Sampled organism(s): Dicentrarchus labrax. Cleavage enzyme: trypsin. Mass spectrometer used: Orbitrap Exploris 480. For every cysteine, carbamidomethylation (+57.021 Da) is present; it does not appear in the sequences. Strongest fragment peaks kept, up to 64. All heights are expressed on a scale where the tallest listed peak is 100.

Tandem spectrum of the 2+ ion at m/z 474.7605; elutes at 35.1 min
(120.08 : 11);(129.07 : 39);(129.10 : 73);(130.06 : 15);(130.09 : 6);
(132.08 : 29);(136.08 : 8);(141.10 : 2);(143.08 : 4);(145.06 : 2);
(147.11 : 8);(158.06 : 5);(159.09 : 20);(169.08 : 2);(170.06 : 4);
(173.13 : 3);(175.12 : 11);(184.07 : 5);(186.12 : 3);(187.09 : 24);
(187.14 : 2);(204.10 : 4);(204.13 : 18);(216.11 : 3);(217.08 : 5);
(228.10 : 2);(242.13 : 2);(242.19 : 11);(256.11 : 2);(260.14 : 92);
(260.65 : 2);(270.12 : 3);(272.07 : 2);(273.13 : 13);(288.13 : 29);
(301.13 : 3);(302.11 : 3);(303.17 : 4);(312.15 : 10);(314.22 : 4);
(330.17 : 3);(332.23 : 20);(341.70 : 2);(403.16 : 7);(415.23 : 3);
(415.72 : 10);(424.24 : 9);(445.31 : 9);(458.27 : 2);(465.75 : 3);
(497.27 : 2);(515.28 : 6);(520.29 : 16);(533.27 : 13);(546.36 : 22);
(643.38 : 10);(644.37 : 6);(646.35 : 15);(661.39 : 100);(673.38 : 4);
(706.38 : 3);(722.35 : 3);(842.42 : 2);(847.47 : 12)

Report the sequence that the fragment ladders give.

The precursor at m/z 474.7605, charge 2+, has a neutral mass of 947.506 Da.

y-ion ladder, read starting at the C-terminus, from H2O plus a proton (19.018):
y1 147.11: +128.09 = K
y2 204.13: +57.02 = G
y3 332.23: +128.10 = K
y4 445.31: +113.08 = L/I
y5 546.36: +101.05 = T
y6 661.39: +115.03 = D
y7 847.47: +186.08 = W
Step from the last y ion to MH+: 101.04 = T

Starting from a proton (1.007), the b series reads from the N-terminus:
b2 288.13: +287.12 = perhaps M + R, or T + W (order unknown)
b3 403.16: +115.03 = D

Peptide: TWDTLKGK | calculated mass: 947.508 Da. The mass differences alone cannot distinguish L from I.

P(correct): 99%
Peak annotations: {"129.10": "y(1)-H2O+", "130.09": "y(1)-NH3+", "147.11": "y(1)+", "159.09": "imm. W", "186.12": "y(2)-H2O+", "204.13": "y(2)+", "217.08": "internal DT", "242.19": "internal LK", "260.14": "a(2)+", "270.12": "b(2)-H2O+", "288.13": "b(2)+", "302.11": "internal WD", "312.15": "internal DTL-H2O", "314.22": "y(3)-H2O+", "330.17": "internal DTL", "332.23": "y(3)+", "403.16": "b(3)+", "415.23": "y(7)-H2O++", "415.72": "y(7)-NH3++", "424.24": "y(7)++", "445.31": "y(4)+", "465.75": "prec-H2O++", "546.36": "y(5)+", "643.38": "y(6)-H2O+", "661.39": "y(6)+", "847.47": "y(7)+"}